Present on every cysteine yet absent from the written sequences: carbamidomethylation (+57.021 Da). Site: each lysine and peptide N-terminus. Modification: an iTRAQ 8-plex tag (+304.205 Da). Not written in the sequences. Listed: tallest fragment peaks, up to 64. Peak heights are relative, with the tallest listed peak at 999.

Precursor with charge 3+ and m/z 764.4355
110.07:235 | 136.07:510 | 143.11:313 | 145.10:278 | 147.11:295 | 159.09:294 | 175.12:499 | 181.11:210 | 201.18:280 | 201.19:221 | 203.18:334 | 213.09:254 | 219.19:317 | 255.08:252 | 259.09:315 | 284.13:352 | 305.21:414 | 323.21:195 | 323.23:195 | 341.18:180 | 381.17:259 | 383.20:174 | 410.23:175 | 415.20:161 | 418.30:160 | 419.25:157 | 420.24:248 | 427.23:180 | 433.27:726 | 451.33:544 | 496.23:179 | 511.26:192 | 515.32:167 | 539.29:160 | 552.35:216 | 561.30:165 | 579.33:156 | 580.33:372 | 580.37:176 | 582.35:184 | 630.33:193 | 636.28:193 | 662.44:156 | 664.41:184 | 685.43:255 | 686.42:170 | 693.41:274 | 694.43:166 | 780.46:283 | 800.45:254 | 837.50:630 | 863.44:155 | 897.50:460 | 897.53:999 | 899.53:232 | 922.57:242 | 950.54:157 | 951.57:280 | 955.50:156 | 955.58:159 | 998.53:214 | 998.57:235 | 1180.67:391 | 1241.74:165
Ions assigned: 175.12 is y1 | 433.27 is b1 | 515.32 is y4 | 552.35 is a2 | 685.43 is y6 | 780.46 is b4 | 897.50 is y8 | 998.57 is y9 | 1180.67 is b8
Match: QFISGITELTPDAVQVLR - fairly confident
Mods: only the fixed ones
Formula: C96[13C]7H171N26[15N]O31
Precursor mass error: +0.3 ppm
Bonds covered: 8 of 17
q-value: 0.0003
Precursor neutral mass: 2290.285 Da
Residues the ladder does not order: F2-S4, G5-E8, P11-D12, A13-V14, Q15-L17

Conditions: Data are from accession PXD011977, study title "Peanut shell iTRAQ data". The specimen is from Arachis hypogaea. Sample details: run type: fraction series; material: shell; extract: high-pH reversed-phase peptide fraction; itraq channels: mixed treatment conditions. Proteolytic enzyme: trypsin. The instrument in this experiment was TripleTOF 5600.